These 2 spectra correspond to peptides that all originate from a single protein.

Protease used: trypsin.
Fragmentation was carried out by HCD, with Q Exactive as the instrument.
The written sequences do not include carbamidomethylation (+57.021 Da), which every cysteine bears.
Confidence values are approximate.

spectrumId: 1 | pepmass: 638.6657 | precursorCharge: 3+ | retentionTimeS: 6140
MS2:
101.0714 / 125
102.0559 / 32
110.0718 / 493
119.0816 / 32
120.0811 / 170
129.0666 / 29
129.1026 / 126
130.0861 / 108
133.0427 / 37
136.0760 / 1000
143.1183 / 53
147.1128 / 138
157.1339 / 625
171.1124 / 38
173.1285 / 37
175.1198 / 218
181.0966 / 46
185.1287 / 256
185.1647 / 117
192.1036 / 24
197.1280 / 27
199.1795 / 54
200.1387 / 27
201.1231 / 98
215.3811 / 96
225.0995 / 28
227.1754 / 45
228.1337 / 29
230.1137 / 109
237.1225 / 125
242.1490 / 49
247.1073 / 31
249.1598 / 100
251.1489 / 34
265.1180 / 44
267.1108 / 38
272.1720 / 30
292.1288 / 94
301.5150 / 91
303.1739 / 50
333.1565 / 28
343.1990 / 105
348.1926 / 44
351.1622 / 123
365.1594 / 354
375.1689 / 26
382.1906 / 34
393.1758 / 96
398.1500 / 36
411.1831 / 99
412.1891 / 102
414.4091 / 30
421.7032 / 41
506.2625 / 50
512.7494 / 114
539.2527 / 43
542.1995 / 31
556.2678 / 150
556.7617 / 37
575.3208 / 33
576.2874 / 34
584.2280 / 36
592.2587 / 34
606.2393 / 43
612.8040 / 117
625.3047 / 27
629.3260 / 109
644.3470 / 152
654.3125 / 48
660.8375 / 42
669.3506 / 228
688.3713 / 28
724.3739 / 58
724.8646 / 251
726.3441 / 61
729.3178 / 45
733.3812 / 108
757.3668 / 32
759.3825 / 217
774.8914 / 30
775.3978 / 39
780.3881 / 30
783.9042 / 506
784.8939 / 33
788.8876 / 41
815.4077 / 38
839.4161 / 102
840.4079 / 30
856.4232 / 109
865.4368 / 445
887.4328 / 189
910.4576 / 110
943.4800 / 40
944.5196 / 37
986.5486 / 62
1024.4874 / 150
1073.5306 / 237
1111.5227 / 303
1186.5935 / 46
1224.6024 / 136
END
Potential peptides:
1) ALYTQLLSHQDQNVQR 99%
Interpreted peaks: 136.0760 (imm(Y)) | 157.1339 (a2+) | 783.9042 (y13++) | 110.0718 (imm(H)) | 865.4368 (y14++) | 1111.5227 (y9+) | 185.1287 (b2+) | 724.8646 (y12-NH3++) | 669.3506 (y11++) | 175.1198 (y1+) | 759.3825 (y6+) | 887.4328 (y7+) | 644.3470 (y5+) | 1024.4874 (y8+) | 556.2678 (y9++) | 1224.6024 (y10+) | 237.1225 (int YT-CO) | 101.0714 (imm(Q)) | 612.8040 (y10++) | 512.7494 (y8++) | 230.1137 (int TQ) | 856.4232 (y14-H2O++) | 733.3812 (y12++) | 343.1990 (int TQL) | 201.1231 (int LS) | 393.1758 (int YTQ) | 724.3739 (y12-H2O++) | 199.1795 (int LL-CO) | 303.1739 (y2+) | 506.2625 (int LYTQ) | 242.1490 (int QL) | 227.1754 (int LL) | 265.1180 (int YT) | 348.1926 (b3+) | 660.8375 (y11-NH3++) | 775.3978 (y13-NH3++) | 173.1285 (int LS-CO) | 247.1073 (int YT-H2O) | 774.8914 (y13-H2O++) | 228.1337 (int VQ) | 225.0995 (int SH) | 200.1387 (int VQ-CO) | 375.1689 (int YTQ-H2O)

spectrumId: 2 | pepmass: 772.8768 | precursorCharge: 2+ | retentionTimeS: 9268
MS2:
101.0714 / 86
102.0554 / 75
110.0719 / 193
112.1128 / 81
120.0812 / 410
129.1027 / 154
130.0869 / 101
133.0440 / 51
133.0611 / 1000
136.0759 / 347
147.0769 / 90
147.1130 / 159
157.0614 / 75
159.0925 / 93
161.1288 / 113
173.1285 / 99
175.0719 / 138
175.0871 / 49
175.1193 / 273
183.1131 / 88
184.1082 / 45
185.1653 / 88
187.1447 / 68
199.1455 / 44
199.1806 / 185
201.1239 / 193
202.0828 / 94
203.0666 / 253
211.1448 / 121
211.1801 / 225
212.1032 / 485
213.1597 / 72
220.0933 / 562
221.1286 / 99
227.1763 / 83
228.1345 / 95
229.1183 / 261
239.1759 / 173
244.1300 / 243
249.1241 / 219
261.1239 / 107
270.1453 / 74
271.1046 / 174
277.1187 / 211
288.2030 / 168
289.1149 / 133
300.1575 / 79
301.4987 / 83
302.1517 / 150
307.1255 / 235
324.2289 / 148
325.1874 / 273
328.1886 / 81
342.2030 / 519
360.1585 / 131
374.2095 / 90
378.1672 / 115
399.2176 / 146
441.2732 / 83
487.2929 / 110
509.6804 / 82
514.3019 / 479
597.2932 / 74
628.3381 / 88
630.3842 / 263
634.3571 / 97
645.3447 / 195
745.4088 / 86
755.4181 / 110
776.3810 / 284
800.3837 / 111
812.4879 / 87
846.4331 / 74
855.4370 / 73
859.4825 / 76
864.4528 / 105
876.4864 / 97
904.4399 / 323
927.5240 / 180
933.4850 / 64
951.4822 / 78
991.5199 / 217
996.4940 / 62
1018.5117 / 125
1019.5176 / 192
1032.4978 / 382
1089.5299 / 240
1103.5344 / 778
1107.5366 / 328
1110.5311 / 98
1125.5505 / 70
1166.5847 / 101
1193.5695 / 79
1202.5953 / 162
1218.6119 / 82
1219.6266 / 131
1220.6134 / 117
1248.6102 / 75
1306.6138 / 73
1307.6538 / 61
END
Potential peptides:
1) YPLLFTESSSISSN 99%
Interpreted peaks: 133.0611 (y1+) | 220.0933 (y2+) | 120.0812 (imm(F)) | 136.0759 (imm(Y)) | 1107.5366 (b10-H2O+) | 203.0666 (y2-NH3+) | 307.1255 (y3+) | 324.2289 (int PLL) | 289.1149 (y3-H2O+) | 360.1585 (int FTE-H2O) | 1220.6134 (b11-H2O+) | 378.1672 (int FTE) | 487.2929 (b4+) | 261.1239 (b2+) | 864.4528 (b7+) | 634.3571 (b5+) | 202.0828 (y2-H2O+) | 374.2095 (b3+) | 951.4822 (b8+) | 102.0554 (imm(E)) | 1125.5505 (b10+) | 1307.6538 (b12-H2O+)

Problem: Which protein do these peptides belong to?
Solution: UTP20 small subunit processome component (UTP20, A0A8V0YC22, Gallus gallus).